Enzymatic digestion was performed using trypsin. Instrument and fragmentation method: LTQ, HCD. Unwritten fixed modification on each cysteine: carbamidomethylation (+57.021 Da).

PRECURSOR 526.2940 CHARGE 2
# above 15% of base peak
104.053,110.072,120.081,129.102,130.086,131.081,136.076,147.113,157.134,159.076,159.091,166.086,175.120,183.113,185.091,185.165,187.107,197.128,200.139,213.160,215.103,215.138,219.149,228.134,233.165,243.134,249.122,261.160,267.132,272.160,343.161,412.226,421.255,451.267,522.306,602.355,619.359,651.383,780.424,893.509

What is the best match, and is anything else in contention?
{"SALESLLYR": "almost certain"}

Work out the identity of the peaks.
175.120 is y1, 451.267 is y3, 651.383 is y5, 780.424 is y6, 893.509 is y7, 159.076 is b2, 272.160 is b3, 131.081 is a2, 136.076 is Y immonium

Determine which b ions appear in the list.
b2 and b3.

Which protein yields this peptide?
Purple acid phosphatase 21 (PAP21, Q9LXI4), residues 315 to 323; it is shared, with other genes numbering 2.

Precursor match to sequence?
Against the calculated m/z of 526.2928, the error is +2.4 ppm.

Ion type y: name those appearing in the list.
y1, y3, y5, y6 and y7.